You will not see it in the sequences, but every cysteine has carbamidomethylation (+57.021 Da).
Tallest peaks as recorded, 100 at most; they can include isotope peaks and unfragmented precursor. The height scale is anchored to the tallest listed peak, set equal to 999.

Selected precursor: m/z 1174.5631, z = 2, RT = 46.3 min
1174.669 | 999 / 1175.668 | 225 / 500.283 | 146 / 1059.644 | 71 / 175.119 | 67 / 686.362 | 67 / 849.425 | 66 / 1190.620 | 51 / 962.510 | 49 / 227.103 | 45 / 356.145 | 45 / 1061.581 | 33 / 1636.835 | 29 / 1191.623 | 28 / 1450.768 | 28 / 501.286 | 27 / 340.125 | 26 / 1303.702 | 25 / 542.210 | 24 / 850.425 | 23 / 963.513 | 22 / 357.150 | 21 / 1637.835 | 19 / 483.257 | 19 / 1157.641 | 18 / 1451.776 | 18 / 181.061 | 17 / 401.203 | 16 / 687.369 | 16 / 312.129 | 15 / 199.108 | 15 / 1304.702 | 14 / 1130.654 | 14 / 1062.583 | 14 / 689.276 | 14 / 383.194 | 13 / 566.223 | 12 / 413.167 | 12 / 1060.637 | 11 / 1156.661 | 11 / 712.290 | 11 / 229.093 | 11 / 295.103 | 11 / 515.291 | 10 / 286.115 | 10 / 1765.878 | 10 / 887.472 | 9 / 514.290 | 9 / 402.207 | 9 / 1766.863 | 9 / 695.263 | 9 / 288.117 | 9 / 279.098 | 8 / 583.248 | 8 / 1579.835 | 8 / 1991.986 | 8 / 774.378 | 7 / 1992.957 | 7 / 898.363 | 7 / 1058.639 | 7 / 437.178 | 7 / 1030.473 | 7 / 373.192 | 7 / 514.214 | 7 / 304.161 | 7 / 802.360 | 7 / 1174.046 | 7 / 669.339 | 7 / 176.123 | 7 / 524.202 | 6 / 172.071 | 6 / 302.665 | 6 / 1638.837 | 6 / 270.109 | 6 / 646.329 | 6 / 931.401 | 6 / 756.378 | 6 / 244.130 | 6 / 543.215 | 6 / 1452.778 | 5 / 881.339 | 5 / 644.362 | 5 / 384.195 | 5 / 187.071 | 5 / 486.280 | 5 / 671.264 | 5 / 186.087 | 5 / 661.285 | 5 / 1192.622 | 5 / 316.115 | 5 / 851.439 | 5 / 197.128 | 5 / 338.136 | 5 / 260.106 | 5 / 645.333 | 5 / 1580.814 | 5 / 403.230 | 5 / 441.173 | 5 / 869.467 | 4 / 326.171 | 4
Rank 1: AGGGNPEEGEFIEVIYWPVER
Reliability: 99%
Other possibilities: none
Elemental formula: C107H154N26O34
Mass error: -0.2 ppm
Share of listed intensity explained: 41%
Bonds covered: 15 of 20
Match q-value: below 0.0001
Residues whose order the peaks leave open: A1-G3, G4-N5, P6-E7, G9-E10
Assignments: y1+ 175.119, y2+ 304.161, y3+ 403.230, y4+ 500.283, y5+ 686.362, y6+ 849.425, y7+ 962.510, y8+ 1061.581, y9+ 1190.620, y10+ 1303.702, y11+ 1450.768, y13+ 1636.835, y14+ 1765.878, y16+ 1991.986, b3+ 186.087, b7+ 583.248, b8+ 712.290, b10+ 898.363, y4-NH3+ 483.257, y5-NH3+ 669.339, b5-NH3+ 340.125, b6-NH3+ 437.178, b7-NH3+ 566.223, b8-NH3+ 695.263, internal GN 172.071, internal EG 187.071, internal PV 197.128, internal PE-CO 199.108, internal PE 227.103, internal GGN 229.093, internal GGGN 286.115, internal EEG 316.115, internal PVE 326.171, internal PEE-H2O 338.136, internal PEE 356.145, internal PEEG 413.167, internal PEEGE 542.210, internal PEEGEF 689.276, y1+ isotope 176.123, internal PEE isotope 357.150, y4+ isotope 501.286, internal PEEGE isotope 543.215, y5+ isotope 687.369, y6+ isotope 850.425, y7+ isotope 963.513, y8+ isotope 1062.583, y9+ isotope 1191.623, y9+ 2nd isotope 1192.622, y10+ isotope 1304.702, y11+ isotope 1451.776, y11+ 2nd isotope 1452.778, y13+ isotope 1637.835, y13+ 2nd isotope 1638.837

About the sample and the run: Material from Echinococcus multilocularis was analysed. Sample conditions: material: metacestode vesicle tissue; method: nanoLC C18, Q Exactive, data-dependent label-free. The protease here was trypsin. Ion dissociation was performed by HCD.